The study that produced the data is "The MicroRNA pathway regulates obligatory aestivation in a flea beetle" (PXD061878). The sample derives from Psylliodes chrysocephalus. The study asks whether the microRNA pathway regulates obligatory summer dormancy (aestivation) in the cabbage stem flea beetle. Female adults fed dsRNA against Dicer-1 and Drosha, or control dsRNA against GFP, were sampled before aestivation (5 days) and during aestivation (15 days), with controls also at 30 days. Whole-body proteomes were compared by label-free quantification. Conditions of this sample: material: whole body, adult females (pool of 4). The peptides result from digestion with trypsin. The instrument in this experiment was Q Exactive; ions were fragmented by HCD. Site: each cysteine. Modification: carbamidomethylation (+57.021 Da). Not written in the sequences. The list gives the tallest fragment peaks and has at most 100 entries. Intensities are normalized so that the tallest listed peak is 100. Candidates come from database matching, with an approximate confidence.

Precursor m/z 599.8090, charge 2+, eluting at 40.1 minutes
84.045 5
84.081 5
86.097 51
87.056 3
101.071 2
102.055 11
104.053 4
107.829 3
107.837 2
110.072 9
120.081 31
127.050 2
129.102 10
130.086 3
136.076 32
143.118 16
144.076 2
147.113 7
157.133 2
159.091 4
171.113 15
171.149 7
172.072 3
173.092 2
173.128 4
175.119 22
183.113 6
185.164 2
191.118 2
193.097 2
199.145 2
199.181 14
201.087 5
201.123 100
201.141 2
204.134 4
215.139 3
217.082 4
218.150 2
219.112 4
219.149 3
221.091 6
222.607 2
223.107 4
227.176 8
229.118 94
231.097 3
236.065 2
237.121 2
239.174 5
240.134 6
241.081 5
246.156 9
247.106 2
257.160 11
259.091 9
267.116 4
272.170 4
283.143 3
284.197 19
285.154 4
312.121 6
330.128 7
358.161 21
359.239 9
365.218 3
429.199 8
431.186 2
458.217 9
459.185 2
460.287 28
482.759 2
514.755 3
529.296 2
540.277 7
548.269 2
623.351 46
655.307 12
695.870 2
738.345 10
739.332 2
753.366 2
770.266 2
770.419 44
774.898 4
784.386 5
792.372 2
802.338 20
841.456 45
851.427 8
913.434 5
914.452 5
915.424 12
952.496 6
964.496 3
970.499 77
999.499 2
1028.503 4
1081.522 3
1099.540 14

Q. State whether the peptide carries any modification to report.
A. None.

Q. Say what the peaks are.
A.
  175.119 y1
  246.156 y2
  359.239 y3
  460.287 y4
  623.351 y5
  770.419 y6
  841.456 y7
  970.499 y8
  1099.540 y9
  229.118 b2
  358.161 b3
  429.199 b4
  739.332 b6
  952.496 y8-H2O
  1081.522 y9-H2O
  201.123 a2
  173.092 EA-CO internal
  191.118 AF-CO internal
  201.087 EA internal
  215.139 TL internal
  219.112 AF internal
  231.097 EE-CO internal
  241.081 EE-H2O internal
  259.091 EE internal
  312.121 EEA-H2O internal
  330.128 EEA internal
  84.045 Imm-E-H2O
  86.097 Imm-L/I
  102.055 Imm-E
  120.081 Imm-F
  136.076 Imm-Y

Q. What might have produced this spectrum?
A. VEEAFYTLAR, 99%

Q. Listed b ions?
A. b2, b3, b4 and b6.

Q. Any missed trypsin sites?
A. None present.